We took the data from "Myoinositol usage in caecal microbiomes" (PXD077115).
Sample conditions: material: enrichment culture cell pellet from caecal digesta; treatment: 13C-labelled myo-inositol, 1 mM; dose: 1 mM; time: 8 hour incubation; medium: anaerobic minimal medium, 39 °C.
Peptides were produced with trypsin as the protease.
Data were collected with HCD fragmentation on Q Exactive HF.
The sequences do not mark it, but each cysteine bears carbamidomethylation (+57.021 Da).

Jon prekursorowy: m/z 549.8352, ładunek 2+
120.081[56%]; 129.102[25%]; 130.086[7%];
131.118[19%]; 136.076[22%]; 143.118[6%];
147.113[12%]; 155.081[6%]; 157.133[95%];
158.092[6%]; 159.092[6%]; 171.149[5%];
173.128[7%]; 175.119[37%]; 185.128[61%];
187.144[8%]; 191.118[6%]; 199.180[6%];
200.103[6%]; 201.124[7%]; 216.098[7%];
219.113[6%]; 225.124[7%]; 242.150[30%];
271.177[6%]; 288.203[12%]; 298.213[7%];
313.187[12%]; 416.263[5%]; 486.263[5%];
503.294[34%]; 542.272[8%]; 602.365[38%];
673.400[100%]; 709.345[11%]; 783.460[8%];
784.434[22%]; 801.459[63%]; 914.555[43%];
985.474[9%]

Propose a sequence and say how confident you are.
AILQAVSQIR
Conf.: very strong, 99%

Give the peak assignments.
157.13,a2
158.09,y1-NH3
175.12,y1
185.13,b2
200.10,int. QA
216.10,int. SQ
242.15,int. LQ
271.18,y2-NH3
288.20,y2
298.21,b3
313.19,int. LQA
416.26,y3
486.26,y4-NH3
503.29,y4
602.37,y5
673.40,y6
784.43,y7-NH3
801.46,y7

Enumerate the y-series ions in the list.
y1, y2, y3, y4, y5, y6 and y7.

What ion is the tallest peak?
m/z 673.400: y6, the last 6 residues (AVSQIR), charge 1+.